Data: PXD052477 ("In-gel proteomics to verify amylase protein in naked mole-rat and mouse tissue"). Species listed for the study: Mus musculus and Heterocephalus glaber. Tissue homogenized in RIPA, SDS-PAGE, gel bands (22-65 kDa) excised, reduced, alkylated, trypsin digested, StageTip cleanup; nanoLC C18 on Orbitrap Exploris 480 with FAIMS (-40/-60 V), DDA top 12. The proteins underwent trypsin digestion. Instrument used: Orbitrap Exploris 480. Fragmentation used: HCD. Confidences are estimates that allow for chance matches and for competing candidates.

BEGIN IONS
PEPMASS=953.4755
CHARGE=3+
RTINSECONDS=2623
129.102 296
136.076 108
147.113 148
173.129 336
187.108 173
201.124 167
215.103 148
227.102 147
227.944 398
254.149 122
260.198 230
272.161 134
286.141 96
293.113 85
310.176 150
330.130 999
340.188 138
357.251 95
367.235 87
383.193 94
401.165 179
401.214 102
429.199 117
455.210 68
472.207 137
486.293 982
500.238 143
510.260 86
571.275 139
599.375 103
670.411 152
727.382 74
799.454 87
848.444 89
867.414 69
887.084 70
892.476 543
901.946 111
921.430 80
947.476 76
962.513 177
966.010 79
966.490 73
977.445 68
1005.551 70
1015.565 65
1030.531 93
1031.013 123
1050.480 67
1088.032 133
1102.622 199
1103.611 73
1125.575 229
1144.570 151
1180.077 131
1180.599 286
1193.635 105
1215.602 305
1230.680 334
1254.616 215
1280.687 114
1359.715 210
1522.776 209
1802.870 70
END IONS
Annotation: y1 = 147.11, y2 = 260.20, y4 = 486.29, y5 = 599.38, y6 = 670.41, y7 = 799.45, y8 = 962.51, y9 = 1125.58, y10 = 1254.62, y12^2 = 727.38, y15 = 1802.87, y15^2 = 901.95, y16^2 = 966.01, y17^2 = 1030.53, y18^2 = 1088.03, y19^2 = 1144.57, y20^2 = 1180.08, y21^2 = 1215.60, b2 = 215.10, b3 = 330.13, b4 = 429.20, b5 = 500.24, b6 = 571.28, b16^2 = 867.41, y1-H2O = 129.10, a2 = 187.11, p-H2O^3 = 947.48, int(PE) = 227.10, int(DVA) = 286.14, int(YE) = 293.11, int(LPE) = 340.19, int(DDVA) = 401.17, Y immonium = 136.08
Candidate: VDDVAALDEKGYEAKEYYEALPELK
Reliability: almost certain, 99%
Alternatives: none close
Modifications: none
Calculated mass: 2857.3909 Da
Precursor mass error: +4.8 ppm
Intensity explained: 57%
Bond coverage: 19 of 24
Neutral mass: 2857.405 Da